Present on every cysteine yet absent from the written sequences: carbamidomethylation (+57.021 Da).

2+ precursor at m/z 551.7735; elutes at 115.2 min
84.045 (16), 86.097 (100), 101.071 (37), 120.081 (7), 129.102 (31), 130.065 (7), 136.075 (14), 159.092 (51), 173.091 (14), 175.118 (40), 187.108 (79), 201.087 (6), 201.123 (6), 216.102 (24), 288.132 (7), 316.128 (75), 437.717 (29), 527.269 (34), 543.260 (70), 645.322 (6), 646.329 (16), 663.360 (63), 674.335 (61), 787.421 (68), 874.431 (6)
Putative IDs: {"WEIFTHGGR": 0.95}
Modified residues: none | Theoretical neutral mass: 1101.5356 Da | Bonds covered: 4 of 8 | Order not fixed by the main ion series: W1-E2, T5-G8
What each peak is: 175.118 y1 | 527.269 y5 | 674.335 y6 | 787.421 y7 | 316.128 b2 | 288.132 a2 | 543.260 parent-NH3 2+ | 84.045 immonium E-H2O | 86.097 immonium L/I | 120.081 immonium F | 159.092 immonium W

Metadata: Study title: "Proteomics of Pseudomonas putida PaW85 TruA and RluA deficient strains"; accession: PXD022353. Source organism: Pseudomonas putida KT2440. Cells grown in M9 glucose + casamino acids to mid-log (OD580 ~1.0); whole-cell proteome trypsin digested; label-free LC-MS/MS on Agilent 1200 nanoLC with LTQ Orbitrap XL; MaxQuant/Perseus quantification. Sample conditions: strain: PaW85 (KT2440 isogenic); material: whole cells; genotype: rluA deletion; medium: M9 glucose + casamino acids; time: mid-log phase. Proteins were subjected to digestion with trypsin. Source instrument: LTQ Orbitrap XL.